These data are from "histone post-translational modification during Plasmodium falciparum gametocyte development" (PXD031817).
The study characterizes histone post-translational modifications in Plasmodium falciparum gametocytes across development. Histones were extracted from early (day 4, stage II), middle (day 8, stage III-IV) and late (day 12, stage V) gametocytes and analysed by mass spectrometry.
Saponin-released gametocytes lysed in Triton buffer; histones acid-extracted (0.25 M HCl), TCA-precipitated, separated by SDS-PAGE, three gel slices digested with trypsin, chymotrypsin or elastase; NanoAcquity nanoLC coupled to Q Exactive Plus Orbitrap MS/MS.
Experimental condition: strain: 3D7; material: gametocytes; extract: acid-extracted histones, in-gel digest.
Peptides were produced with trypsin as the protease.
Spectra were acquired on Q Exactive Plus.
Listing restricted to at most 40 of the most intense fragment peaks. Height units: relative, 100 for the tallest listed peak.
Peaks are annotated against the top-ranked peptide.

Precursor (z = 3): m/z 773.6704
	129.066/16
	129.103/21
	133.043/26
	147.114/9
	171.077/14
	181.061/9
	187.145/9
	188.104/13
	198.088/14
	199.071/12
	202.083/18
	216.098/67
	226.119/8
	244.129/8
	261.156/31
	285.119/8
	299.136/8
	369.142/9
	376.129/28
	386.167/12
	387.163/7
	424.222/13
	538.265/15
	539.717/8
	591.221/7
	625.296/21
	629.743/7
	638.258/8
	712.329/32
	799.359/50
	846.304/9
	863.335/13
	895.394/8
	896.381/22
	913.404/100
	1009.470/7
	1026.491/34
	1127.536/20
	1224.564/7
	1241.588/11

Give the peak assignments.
{"y(1)": 147.114, "y(2)": 261.156, "y(3)": 424.222, "y(4)": 538.265, "y(5)": 625.296, "y(6)": 712.329, "y(7)": 799.359, "y(8)": 913.404, "y(9)": 1026.491, "y(10)": 1127.536, "y(11)": 1241.588, "b(2)": 216.098, "b(3)": 376.129, "b(5)": 591.221, "b(8)": 863.335, "y(1)-18": 129.103, "y(2)-17": 244.129, "y(8)-18": 895.394, "y(8)-17": 896.381, "y(9)-17": 1009.470, "y(11)-17": 1224.564, "b(2)-18": 198.088, "b(2)-17": 199.071, "b(8)-17": 846.304, "a(2)": 188.104, "NS internal": 202.083, "NSNA internal": 387.163, "Imm-C(cam)": 133.043}

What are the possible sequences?
TNC[Carbamidomethyl]TNSNANTNTLNSSSNYNK
P(correct): 0.99
Not ruled out: -

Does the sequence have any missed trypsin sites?
No site was missed.

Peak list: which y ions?
y1, y2, y3, y4, y5, y6, y7, y8, y9, y10 and y11.

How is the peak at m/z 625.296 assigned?
m/z 625.296 corresponds to y(5), i.e. the last 5 residues (SNYNK), charge 1+.